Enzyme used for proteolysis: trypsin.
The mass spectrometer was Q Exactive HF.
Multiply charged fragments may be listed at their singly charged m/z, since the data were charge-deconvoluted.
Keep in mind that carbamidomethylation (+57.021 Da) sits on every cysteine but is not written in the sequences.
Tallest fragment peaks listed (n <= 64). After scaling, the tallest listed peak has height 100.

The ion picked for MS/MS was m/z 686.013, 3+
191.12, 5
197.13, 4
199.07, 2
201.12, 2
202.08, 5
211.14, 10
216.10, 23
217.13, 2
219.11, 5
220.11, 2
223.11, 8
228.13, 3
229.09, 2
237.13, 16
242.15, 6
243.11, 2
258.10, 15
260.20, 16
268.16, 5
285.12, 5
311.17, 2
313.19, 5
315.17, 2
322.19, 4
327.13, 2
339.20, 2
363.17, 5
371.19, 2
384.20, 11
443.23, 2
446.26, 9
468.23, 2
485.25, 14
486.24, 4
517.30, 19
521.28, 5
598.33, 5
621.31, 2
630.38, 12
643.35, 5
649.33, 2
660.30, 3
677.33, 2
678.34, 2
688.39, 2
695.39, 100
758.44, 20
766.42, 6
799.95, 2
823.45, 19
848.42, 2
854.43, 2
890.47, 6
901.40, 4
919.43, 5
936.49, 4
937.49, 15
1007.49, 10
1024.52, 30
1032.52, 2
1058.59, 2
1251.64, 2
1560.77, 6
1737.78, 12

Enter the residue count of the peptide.
20 residues.

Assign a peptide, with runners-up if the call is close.
TNFSGGIQGGISNGAPIYFR - confident, 99%

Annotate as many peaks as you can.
{"199.07": "b2-NH3", "201.12": "internal-IS", "202.08": "internal-SN", "211.14": "internal-PI", "216.10": "b2", "228.13": "internal-GGI", "242.15": "internal-IQ", "243.11": "internal-QGG", "315.17": "internal-ISN", "322.19": "y2", "339.20": "internal-GAPI", "363.17": "b3", "468.23": "y3-NH3", "485.25": "y3", "521.28": "internal-PIYF", "598.33": "y4", "649.33": "a7", "660.30": "b7-NH3", "677.33": "b7", "695.39": "y5", "766.42": "y6", "823.45": "y7", "919.43": "b10", "937.49": "y8", "1007.49": "y9-NH3", "1024.52": "y9", "1032.52": "b11", "1251.64": "y12"}

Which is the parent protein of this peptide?
Chorismate synthase (BJF96_g3934, A0A2J8CJ60), residues 312 to 331.